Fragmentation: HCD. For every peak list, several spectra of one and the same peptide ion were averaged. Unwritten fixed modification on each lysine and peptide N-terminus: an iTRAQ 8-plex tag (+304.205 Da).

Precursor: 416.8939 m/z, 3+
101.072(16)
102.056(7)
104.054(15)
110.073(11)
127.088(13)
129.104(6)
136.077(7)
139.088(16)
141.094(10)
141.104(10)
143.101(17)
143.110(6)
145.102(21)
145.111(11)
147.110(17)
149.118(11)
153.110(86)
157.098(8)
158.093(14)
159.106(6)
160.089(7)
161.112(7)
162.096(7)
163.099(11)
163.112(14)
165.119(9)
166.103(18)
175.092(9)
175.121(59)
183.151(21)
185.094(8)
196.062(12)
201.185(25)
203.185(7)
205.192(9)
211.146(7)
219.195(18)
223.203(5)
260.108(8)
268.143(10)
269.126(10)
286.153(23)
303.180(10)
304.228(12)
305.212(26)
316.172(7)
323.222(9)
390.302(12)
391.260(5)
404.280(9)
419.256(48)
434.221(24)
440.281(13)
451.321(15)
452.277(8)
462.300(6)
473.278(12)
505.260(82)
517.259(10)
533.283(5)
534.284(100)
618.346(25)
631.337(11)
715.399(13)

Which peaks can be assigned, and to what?
175.121 [y1 +R], 303.180 [y2 +Q], 434.221 [y3 +M], 505.260 [y4 +A], 618.346 [y5 +L], 715.399 [y6 +P], 419.256 [b1 +N], 534.284 [b2 +D], 631.337 [b3 +P], 158.093 [y1-NH3], 286.153 [y2-NH3], 517.259 [b2-NH3], 391.260 [a1], 183.151 [int PL-CO], 211.146 [int PL], 260.108 [int MQ], 316.172 [int LAM], 101.072 [immonium Q], 104.054 [immonium M], 305.212 [intact tag]

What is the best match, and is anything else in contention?
NDPLAMQR
P(correct): 0.99

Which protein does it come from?
Chaperone protein DnaK (dnaK, P0A6Y8), residues 254 to 261.

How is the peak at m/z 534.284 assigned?
The identity of the m/z 534.284 peak is b2: the first 2 residues (ND), charge 1+.

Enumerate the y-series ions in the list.
y1, y2, y3, y4, y5 and y6.

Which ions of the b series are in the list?
b1, b2 and b3.